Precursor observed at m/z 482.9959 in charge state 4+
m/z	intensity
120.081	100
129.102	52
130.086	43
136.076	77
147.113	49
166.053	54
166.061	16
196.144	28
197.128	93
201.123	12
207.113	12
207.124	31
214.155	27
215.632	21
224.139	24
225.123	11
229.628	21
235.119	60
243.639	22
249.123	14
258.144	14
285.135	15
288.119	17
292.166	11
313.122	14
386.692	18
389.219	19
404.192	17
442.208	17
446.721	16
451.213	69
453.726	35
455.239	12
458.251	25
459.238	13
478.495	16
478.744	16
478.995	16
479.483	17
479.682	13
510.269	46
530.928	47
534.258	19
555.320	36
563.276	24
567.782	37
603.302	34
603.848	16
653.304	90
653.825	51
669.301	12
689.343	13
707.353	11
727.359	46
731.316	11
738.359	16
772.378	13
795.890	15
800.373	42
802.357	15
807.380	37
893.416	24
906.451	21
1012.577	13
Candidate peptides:
* QLPHFTADLVQRC(cam)SEK, probability 0.99
Molecular formula: C83H133N25O26S
Theoretical neutral mass: 1927.9574 Da
Precursor error: -1.5 ppm
Backbone bonds with an ion: 10 of 15
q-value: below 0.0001
Source protein: U5 small nuclear ribonucleoprotein 200 kDa helicase (LOC113505650, A0A7E5WTU0)
Location: 1969-1984
Taxon: Trichoplusia ni
Neutral mass: 1927.954 Da
Order not fixed by the main ion series: Q1-L2, Q11-E15
What each peak is: 120.081 (imm. F), 129.102 (y1-H2O), 130.086 (y1-NH3), 147.113 (y1), 207.124 (internal PH-CO), 214.155 (a2), 224.139 (b2-H2O), 225.123 (b2-NH3), 229.628 (b4-H2O++), 235.119 (internal PH), 249.123 (internal FT), 258.144 (y2-H2O), 285.135 (internal HF), 288.119 (internal TAD), 404.192 (y6++), 446.721 (b8-H2O++), 453.726 (y7++), 458.251 (b4-H2O), 459.238 (b4-NH3), 478.495 (precursor-H2O++++), 478.744 (precursor-NH3++++), 478.995 (precursor-NH3++++ isotope), 510.269 (y8++), 530.928 (y13+++), 563.276 (y14+++), 567.782 (y9++), 603.302 (y10++), 653.825 (y11++), 669.301 (internal PHFTAD), 707.353 (b6-NH3), 727.359 (y12++), 795.890 (y13++), 807.380 (y6), 893.416 (b8-NH3), 906.451 (y7)

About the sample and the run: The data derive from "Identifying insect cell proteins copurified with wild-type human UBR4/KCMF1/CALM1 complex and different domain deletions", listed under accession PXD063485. Source species: Trichoplusia ni. Conditions of this sample: strain: High Five cells; material: purified recombinant human UBR4/KCMF1/CALM1 complex with copurified insect proteins; extract: HisTrap affinity and size-exclusion purification. Proteins were digested with trypsin. Acquisition: HCD on Orbitrap Exploris 480.